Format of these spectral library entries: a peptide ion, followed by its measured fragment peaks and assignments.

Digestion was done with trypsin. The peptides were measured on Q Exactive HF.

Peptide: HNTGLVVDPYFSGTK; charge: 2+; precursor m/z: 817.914
110.071 100 immonium H
120.081 18 immonium F
129.102 20 y1-H2O
130.086 9 y1-NH3
136.075 10 immonium Y
147.112 18 y1
155.092 4
157.132 5
175.118 10
185.128 4
207.087 20
216.097 12 internal-NT
224.113 7 a2
233.128 5 internal-PY-CO
235.082 18 b2-NH3
239.113 5
248.160 7 y2
252.108 83 b2
258.144 4
261.122 5 internal-PY
273.118 7 internal-NTG
291.118 15
305.181 11 y3
332.192 5
353.154 10 b3
374.202 5 y4-H2O
386.203 5 internal-NTGL
392.214 25 y4
410.176 7 b4
423.232 4
467.243 4 b9++
479.261 7
495.272 8
506.237 7 b5-NH3
523.265 16 b5
539.281 20 y5
577.305 5
594.333 6 a6
604.311 4 b6-H2O
622.330 16 b6
670.208 4
675.823 4
702.338 5 y6
721.395 8 b7
722.390 4
756.395 5
774.406 32
781.386 7 y7-H2O
786.884 4
799.394 100 y7
808.899 9 p-H2O++
809.405 13 p-NH3++
836.423 26 b8
914.422 17 y8
1013.494 15 y9
1025.510 4
1096.538 5 b10
1099.489 6
1112.555 13 y10
1282.668 12 y12
1283.650 6
1383.710 15 y13
1497.742 6 y14
1498.747 7 y14 isotope
Probability correct: 99%

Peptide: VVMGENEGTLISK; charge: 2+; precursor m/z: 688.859
101.071 19
102.055 16 immonium E
104.053 25 immonium M
110.071 28
120.081 27
129.102 98 y1-H2O
130.086 22 y1-NH3
136.075 88
147.112 50 y1
155.081 13
157.097 11
171.148 100 a2
173.091 17
173.128 11
175.119 44
181.096 9
185.091 11
187.143 10
199.143 60 b2
201.123 16
215.138 19
229.119 12
230.112 13
234.144 26 y2
235.143 26
242.150 10
244.165 17
245.095 11
249.159 17
260.197 19
263.138 14
330.130 24
345.224 24
347.228 10 y3
364.187 12
401.208 9
428.260 11
429.196 17
492.259 11
573.349 11
578.612 12
599.941 24
600.279 10
618.385 18 y6
657.344 18
660.382 28
671.366 11
679.844 10 p-H2O++
747.422 9 y7
777.379 11
826.440 23
861.464 19 y8
883.463 35
884.456 11
898.442 10
899.416 9
919.476 9
970.464 10
973.495 10
1013.485 9
1014.497 16
1047.533 46 y10
1115.553 20
1178.568 37 y11
Probability correct: 99%

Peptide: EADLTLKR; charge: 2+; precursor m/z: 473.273
101.071 15
102.055 17 a1
104.053 9
110.071 19
112.087 7 immonium R-NH3
115.087 6
120.081 11
127.087 6
128.082 5
129.066 11
129.102 100
130.086 29
136.075 16
141.102 6
146.092 7
147.112 45
155.081 13
158.092 10 y1-NH3
173.091 18 a2
173.128 7
175.118 62 y1
183.076 10 b2-H2O
187.144 11
195.111 5
197.128 6
199.180 6
201.123 15
210.995 10
215.101 15
215.138 10
226.118 6
229.118 7
240.097 9
242.150 10
255.146 7
260.197 10
278.153 10
288.201 19
298.102 9 b3-H2O
299.138 8
303.213 11 y2
310.176 10
315.717 8 y5++
328.188 8
349.190 6
373.231 9 y6++
416.300 12 y3
442.233 6
450.236 15
464.266 14 p-H2O++
465.247 11
504.278 8
517.346 31 y4
563.304 7
617.323 9
619.302 6
630.318 6
630.430 9 y5
652.337 6
658.314 16
701.393 6
705.356 6
732.381 7
745.454 20 y6
Probability correct: 99%